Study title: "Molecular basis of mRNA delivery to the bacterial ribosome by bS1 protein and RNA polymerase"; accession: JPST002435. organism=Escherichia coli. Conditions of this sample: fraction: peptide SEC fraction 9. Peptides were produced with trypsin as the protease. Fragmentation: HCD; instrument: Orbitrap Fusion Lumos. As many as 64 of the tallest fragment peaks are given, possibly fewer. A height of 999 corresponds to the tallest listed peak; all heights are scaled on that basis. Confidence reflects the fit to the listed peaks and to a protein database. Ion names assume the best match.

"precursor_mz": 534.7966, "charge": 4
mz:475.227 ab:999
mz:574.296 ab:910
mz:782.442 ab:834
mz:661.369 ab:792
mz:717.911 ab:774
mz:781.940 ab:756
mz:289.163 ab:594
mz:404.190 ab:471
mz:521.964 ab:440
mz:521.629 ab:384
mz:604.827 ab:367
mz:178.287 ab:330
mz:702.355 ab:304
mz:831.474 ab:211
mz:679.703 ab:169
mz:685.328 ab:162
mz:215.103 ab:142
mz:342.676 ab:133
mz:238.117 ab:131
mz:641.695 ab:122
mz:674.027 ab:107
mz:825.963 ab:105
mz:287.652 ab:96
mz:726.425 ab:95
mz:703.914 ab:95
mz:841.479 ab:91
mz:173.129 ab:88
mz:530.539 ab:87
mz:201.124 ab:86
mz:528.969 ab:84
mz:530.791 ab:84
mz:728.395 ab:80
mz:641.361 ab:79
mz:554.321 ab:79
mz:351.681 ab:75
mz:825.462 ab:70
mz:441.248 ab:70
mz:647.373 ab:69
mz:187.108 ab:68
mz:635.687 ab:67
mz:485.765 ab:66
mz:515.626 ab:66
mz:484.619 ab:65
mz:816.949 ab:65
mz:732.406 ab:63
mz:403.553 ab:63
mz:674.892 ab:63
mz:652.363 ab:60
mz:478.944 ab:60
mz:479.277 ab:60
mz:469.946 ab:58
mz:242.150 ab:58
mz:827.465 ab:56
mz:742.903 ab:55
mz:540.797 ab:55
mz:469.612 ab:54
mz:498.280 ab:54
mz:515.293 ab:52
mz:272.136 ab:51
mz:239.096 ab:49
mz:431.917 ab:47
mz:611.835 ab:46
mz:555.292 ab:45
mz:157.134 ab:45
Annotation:
m/z 475.227: y4
m/z 574.296: y5
m/z 782.442: b14 2+ isotope
m/z 661.369: b12 2+
m/z 717.911: b13 2+
m/z 781.940: b14 2+
m/z 289.163: y2
m/z 404.190: y3
m/z 521.964: b14 3+ isotope
m/z 521.629: b14 3+
m/z 604.827: b11 2+
m/z 702.355: y6
m/z 831.474: b15 2+
m/z 679.703: y18 3+
m/z 685.328: y6-NH3
m/z 215.103: b2
m/z 342.676: y6-H2O 2+
m/z 238.117: y4 2+
m/z 641.695: y17 3+ isotope
m/z 825.963: y14 2+ isotope
m/z 287.652: y5 2+
m/z 530.539: precursor-NH3 4+
m/z 530.791: precursor-NH3 4+ isotope
m/z 641.361: y17 3+
m/z 351.681: y6 2+
m/z 825.462: y14 2+
m/z 441.248: b12 3+
m/z 187.108: a2
m/z 816.949: y14-NH3 2+
m/z 403.553: b11 3+
m/z 652.363: b12-H2O 2+
m/z 478.944: b13 3+
m/z 479.277: b13 3+ isotope
m/z 242.150: internal-QL
m/z 540.797: b10 2+
m/z 272.136: y2-NH3
Likeliest peptide: VDSGKPLVFHQLIQVADNR
Probability correct: 99%
Molecular formula: C95H154N28O28 | Calculated mass: 2135.1487 Da | Precursor mass error: +4.0 ppm | Share of listed intensity explained: 82% | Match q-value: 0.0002 | Taxon: Escherichia coli | Order not shown by the fragments: S3-K5, P6-H10, N18-R19